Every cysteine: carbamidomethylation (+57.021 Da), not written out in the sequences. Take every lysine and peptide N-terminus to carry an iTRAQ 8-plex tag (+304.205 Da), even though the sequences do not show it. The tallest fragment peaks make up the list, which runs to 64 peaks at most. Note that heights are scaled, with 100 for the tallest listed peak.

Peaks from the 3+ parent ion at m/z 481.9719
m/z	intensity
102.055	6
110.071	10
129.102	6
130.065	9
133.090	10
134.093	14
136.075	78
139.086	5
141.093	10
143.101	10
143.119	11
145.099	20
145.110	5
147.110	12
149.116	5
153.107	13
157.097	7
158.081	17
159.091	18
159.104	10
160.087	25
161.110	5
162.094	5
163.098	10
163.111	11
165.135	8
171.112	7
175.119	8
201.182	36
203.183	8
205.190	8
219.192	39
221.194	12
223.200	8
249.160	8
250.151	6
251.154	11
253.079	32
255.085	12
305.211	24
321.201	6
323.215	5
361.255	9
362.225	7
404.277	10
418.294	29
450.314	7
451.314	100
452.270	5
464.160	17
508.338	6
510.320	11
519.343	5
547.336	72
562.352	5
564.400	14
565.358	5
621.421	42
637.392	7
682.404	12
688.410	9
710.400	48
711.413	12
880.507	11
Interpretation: IEYIGLK (prob. 95%)
Calculated mass: 1442.8958 Da; Precursor error: -1.4 ppm; Share of listed intensity explained: 44%; Cleavages seen: 6 of 6; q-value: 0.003; Order not fixed by the main ion series: none
Fragment assignments:
- y1 +K, 451.31
- y2 +L, 564.40
- y3 +G, 621.42
- b1 +I, 418.29
- b2 +E, 547.34
- b3 +Y, 710.40
- b5 +IG, 880.51
- a2, 519.34
- a3, 682.40
- internal IG, 171.11
- imm E, 102.06
- imm Y, 136.08
- intact tag, 305.21

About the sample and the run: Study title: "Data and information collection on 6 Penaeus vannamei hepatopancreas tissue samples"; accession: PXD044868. The sample under study is from Penaeus vannamei. Recorded for this sample: material: hepatopancreas; treatment: white spot syndrome virus infection; time: 12 h post infection. Enzyme used for proteolysis: trypsin. The instrument in this experiment was Q Exactive HF.